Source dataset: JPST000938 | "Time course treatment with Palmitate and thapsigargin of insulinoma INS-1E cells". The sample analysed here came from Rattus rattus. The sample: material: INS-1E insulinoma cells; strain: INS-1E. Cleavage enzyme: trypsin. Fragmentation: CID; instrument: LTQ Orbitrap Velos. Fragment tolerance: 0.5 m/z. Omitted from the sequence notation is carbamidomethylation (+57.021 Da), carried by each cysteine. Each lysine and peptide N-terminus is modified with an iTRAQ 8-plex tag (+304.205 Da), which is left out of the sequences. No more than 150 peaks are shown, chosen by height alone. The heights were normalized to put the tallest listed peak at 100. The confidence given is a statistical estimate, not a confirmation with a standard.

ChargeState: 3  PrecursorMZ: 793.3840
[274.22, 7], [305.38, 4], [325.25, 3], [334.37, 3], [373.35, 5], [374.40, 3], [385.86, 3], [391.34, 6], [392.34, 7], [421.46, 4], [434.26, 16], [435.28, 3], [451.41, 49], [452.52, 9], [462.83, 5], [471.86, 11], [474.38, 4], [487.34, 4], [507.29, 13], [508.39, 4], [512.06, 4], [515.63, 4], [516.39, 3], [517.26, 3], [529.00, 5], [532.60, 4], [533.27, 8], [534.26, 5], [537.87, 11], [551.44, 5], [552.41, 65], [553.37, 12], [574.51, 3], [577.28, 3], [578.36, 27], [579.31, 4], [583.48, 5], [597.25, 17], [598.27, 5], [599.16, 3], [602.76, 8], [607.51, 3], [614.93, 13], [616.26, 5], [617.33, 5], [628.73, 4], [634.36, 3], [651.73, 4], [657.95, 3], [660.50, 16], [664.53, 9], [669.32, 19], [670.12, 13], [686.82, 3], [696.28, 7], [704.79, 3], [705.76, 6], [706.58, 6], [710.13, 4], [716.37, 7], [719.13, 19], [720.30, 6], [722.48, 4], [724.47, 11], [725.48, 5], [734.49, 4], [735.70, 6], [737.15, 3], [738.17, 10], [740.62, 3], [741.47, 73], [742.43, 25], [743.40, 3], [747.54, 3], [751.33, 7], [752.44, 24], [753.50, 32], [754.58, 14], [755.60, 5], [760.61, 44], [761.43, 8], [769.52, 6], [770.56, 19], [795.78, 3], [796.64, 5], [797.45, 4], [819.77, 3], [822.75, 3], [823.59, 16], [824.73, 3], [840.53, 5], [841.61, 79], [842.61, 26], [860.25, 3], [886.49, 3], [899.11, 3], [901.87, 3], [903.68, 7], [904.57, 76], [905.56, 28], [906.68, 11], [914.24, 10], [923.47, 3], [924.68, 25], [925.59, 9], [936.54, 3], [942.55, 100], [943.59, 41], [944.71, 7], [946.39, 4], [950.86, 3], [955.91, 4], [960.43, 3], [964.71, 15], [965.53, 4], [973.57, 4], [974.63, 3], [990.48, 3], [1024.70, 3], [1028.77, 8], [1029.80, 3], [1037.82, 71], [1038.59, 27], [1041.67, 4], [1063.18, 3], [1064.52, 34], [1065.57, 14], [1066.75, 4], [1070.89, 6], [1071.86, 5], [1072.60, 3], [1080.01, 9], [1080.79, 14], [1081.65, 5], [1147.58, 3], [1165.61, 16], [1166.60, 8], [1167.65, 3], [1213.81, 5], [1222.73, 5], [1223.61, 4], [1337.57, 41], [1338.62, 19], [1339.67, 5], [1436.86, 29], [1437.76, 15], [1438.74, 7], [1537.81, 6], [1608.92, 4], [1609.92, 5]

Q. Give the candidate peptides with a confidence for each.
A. SDAYYCTGDVTAW[+31.9898]TK
Reliability: highly likely, 90%

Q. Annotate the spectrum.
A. 451.41 (y1); 552.41 (y2); 770.56 (y3); 841.61 (y4); 942.55 (y5); 471.86 (y5^2+); 1041.67 (y6); 1213.81 (y8); 607.51 (y8^2+); 657.95 (y9^2+); 738.17 (y10^2+); 936.54 (y13^2+); 392.34 (b1); 507.29 (b2); 578.36 (b3); 741.47 (b4); 904.57 (b5); 1064.52 (b6); 1165.61 (b7); 1337.57 (b9); 669.32 (b9^2+); 1436.86 (b10); 719.13 (b10^2+); 1537.81 (b11); 914.24 (b13^2+); 964.71 (b14^2+); 752.44 (y3-H2O); 753.50 (y3-NH3); 823.59 (y4-H2O); 924.68 (y5-H2O); 724.47 (b4-NH3); 886.49 (b5-H2O); 660.50 (b9-H2O^2+); 760.61 (b11-H2O^2+); 452.52 (y1 M+1); 508.39 (b2 M+1); 553.37 (y2 M+1); 579.31 (b3 M+1); 725.48 (b4-NH3 M+1); 742.43 (b4 M+1); 754.58 (y3-NH3 M+1); 824.73 (y4-H2O M+1); 842.61 (y4 M+1); 905.56 (b5 M+1); 943.59 (y5 M+1); 1065.57 (b6 M+1); 1166.60 (b7 M+1); 1338.62 (b9 M+1); 1437.76 (b10 M+1)

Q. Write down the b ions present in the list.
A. b1, b2, b3, b4, b5, b6, b7, b9, b10, b11, b13 and b14.